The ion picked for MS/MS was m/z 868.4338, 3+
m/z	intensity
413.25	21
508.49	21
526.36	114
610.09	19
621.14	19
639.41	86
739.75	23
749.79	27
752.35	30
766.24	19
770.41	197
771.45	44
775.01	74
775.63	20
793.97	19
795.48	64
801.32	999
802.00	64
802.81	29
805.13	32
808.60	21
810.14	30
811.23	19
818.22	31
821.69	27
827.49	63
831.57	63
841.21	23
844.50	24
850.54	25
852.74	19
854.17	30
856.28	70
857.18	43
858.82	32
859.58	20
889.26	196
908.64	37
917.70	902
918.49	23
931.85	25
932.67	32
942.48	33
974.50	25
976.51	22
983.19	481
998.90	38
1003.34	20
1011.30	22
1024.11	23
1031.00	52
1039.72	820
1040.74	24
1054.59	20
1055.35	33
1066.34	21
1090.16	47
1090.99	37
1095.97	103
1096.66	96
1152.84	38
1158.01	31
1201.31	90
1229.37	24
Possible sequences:
#1 SDPLILMGDLNTDYYDKIQFNK - very likely
Modifications: none
Precursor mass error: +6.6 ppm
Share of listed intensity explained: 73%
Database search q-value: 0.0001
Precursor neutral mass: 2602.280 Da
Residues whose order the peaks leave open: S1-D2, P3-L4, L10-N21
Peak identities:
413.25  b4
526.36  b5
639.41  b6
770.41  b7
771.45  b7 iso1
801.32  y20^3
827.49  b8
831.57  y13^2
889.26  y14^2
917.70  y15^2
942.48  b9
983.19  y16^2
1039.72  y17^2
1095.97  y18^2
1201.31  y20^2
1229.37  b21^2

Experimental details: The study covers Bathymodiolus thermophilus and Bathymodiolus azoricus. Conditions of this sample: material: gill tissue. Protease: trypsin. Fragment tolerance: 0.5 m/z.